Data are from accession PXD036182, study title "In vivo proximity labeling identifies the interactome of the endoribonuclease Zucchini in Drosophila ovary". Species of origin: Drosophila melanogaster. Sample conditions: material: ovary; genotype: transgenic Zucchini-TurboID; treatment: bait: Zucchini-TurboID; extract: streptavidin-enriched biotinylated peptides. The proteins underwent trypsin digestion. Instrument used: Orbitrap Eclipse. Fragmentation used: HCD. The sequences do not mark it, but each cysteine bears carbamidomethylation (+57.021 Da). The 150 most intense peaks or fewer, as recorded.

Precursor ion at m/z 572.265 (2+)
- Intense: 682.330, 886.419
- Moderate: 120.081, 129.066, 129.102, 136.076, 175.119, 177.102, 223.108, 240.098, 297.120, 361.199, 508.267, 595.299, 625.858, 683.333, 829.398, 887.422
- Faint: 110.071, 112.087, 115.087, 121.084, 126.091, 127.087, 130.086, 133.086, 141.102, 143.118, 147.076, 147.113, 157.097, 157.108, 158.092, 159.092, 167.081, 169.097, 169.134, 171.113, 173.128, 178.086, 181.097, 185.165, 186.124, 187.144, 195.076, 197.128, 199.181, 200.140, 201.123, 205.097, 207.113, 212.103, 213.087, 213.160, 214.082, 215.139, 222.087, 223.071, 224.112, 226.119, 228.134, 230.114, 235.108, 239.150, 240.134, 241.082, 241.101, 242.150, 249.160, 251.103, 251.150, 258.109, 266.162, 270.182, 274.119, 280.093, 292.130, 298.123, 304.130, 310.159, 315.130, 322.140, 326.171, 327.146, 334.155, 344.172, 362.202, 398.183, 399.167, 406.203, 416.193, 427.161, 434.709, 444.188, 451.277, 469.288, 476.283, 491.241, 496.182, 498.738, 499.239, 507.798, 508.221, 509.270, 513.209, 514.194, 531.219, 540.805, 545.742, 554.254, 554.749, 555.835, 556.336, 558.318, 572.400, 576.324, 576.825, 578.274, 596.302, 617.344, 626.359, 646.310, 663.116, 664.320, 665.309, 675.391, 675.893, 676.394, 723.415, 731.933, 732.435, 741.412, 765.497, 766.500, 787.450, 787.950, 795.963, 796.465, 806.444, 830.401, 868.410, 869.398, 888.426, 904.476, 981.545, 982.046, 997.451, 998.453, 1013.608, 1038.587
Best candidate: EQGFSSFWR [0.99]
Modifications: none
Molecular formula: C53H70N14O15
Backbone bonds with an ion: 7 of 8
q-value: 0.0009
Measured neutral mass: 1142.515 Da
Fragment matches: imm R-NH3 at 112.087 | imm F at 120.081 | imm F M+1 at 121.084 | y1-H2O+ at 157.108 | y1-NH3+ at 158.092 | imm W at 159.092 | y1+ at 175.119 | GF-CO internal at 177.102 | GF internal at 205.097 | FS-CO internal at 207.113 | a2+ at 230.114 | FS internal at 235.108 | b2-H2O+ at 240.098 | b2-NH3+ at 241.082 | b2-H2O+ M+1 at 241.101 | b2+ at 258.109 | GFS-H2O internal at 274.119 | GFS internal at 292.130 | b3-H2O+ at 297.120 | b3-H2O+ M+1 at 298.123 | FSS-H2O internal at 304.130 | b3+ at 315.130 | FSS internal at 322.140 | FW internal at 334.155 | y2-NH3+ at 344.172 | y2+ at 361.199 | y2+ M+1 at 362.202 | y7-H2O++ at 434.709 | b4-H2O+ at 444.188 | y3-NH3+ at 491.241 | y8-H2O++ at 498.738 | y8-H2O++ M+1 at 499.239 | SSFW internal at 508.221 | y3+ at 508.267 | y3+ M+1 at 509.270 | b5-H2O+ at 531.219 | y4-NH3+ at 578.274 | y4+ at 595.299 | y4+ M+1 at 596.302 | y5-H2O+ at 664.320 | y5-NH3+ at 665.309 | y5+ at 682.330 | y5+ M+1 at 683.333 | y6+ at 829.398 | y6+ M+1 at 830.401 | y7-H2O+ at 868.410 | y7-NH3+ at 869.398 | y7+ at 886.419 | y7+ M+1 at 887.422 | y7+ M+2 at 888.426 | y8-NH3+ at 997.451 | y8-NH3+ M+1 at 998.453